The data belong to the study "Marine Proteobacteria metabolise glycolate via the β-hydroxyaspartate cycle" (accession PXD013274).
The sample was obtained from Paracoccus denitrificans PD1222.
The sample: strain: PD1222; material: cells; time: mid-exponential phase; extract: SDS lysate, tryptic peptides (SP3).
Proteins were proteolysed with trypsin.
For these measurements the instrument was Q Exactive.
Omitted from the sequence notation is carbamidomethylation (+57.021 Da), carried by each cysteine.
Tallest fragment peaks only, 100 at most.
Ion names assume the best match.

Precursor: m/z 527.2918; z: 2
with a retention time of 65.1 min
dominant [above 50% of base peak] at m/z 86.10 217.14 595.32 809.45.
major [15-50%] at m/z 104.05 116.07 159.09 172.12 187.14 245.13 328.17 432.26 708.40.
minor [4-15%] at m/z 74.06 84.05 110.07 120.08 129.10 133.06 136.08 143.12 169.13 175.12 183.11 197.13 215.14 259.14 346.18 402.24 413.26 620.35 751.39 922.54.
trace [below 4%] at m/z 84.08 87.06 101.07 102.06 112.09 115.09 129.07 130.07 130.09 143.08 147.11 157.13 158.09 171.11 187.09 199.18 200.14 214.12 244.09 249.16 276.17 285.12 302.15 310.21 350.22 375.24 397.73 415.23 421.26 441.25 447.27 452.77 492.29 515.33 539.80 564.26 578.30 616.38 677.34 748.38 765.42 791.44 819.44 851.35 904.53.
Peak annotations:
175.12  y1 +R
276.17  y2 +T
375.24  y3 +V
432.26  y4 +G
595.32  y5 +Y
708.40  y6 +I
809.45  y7 +T
922.54  y8 +L
245.13  b2 +ML
346.18  b3 +T
158.09  y1-NH3
259.14  y2-NH3
415.23  y4-NH3
578.30  y5-NH3
791.44  y7-H2O
904.53  y8-H2O
452.77  y8-H2O++
328.17  b3-H2O
441.25  b4-H2O
217.14  a2
187.14  int LT-CO
197.13  int LT-H2O
215.14  int LT
74.06  immonium T
86.10  immonium L/I
104.05  immonium M
112.09  immonium R-NH3
136.08  immonium Y
Best match: MLTIYGVTR (confident, 99%)
Modified residues: none; Monoisotopic mass: 1052.5689 Da; Error: +0.2 ppm; Bonds covered: 8 of 8; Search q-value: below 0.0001; Protein: Glutathione S-transferase, C-terminal domain (Pden_1834, A1B337); Location: 1-9; Organism: Paracoccus denitrificans